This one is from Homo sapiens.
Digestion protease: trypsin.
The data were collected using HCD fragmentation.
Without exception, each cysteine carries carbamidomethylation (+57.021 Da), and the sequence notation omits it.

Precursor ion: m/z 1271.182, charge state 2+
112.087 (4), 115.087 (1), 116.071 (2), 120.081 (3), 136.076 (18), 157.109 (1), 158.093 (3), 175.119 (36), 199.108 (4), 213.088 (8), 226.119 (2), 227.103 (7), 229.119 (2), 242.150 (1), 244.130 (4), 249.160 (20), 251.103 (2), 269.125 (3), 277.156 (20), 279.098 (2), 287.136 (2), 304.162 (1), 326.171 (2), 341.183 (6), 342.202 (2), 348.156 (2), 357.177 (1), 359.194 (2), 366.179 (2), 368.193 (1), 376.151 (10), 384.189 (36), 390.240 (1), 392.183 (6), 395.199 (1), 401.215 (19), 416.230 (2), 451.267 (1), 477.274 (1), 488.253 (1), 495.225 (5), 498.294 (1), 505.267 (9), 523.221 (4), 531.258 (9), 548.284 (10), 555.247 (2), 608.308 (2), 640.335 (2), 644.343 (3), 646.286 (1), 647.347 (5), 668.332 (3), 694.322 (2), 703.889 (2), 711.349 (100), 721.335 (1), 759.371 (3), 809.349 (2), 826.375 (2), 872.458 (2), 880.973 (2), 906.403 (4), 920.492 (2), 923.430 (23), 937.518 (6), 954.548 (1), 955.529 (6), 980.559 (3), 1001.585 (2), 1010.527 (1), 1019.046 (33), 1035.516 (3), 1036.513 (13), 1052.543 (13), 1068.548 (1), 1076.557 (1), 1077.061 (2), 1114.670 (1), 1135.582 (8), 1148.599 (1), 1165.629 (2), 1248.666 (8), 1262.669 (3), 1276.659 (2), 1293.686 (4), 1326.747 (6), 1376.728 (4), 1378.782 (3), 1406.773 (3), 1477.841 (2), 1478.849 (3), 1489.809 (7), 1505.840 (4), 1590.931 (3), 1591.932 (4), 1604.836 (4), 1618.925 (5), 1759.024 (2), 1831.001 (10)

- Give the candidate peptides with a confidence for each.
  YILDYLRDLQLVLPDYFPER (very high, 99%)

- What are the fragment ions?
  imm(R-NH3) 112.09 | imm(F) 120.08 | imm(Y) 136.08 | y1-H2O 157.11 | y1-NH3 158.09 | y1 175.12 | int(PE-CO) 199.11 | int(PD) 213.09 | int(PE) 227.10 | int(LD) 229.12 | int(LQ) 242.15 | a2 249.16 | int(DY-CO) 251.10 | b2 277.16 | int(DY) 279.10 | y2-NH3 287.14 | y2 304.16 | int(LPD) 326.17 | int(ILD) 342.20 | int(DLQ) 357.18 | int(PDY) 376.15 | y3-NH3 384.19 | b3 390.24 | int(LDY) 392.18 | y3 401.22 | a4 477.27 | b4 505.27 | int(PDYF) 523.22 | y4-NH3 531.26 | y4 548.28 | a5 640.34 | b10++ 647.35 | b5 668.33 | y5-NH3 694.32 | b11++ 703.89 | y5 711.35 | y6-NH3 809.35 | y6 826.38 | y14-NH3++ 872.46 | y14++ 880.97 | y7-NH3 906.40 | b7-NH3 920.49 | y7 923.43 | b7 937.52 | y16-NH3++ 1010.53 | y16++ 1019.05 | b8-NH3 1035.52 | y8 1036.51 | b8 1052.54 | y17++ 1076.56 | y17++ isotope 1077.06 | y9 1135.58 | b9-NH3 1148.60 | b9 1165.63 | y10 1248.67 | precursor-NH3++ 1262.67 | b10-NH3 1276.66 | b10 1293.69 | y11 1376.73 | a11 1378.78 | b11 1406.77 | a12 1477.84 | a12 isotope 1478.85 | y12 1489.81 | b12 1505.84 | a13 1590.93 | a13 isotope 1591.93 | y13 1604.84 | b13 1618.93 | b15 1831.00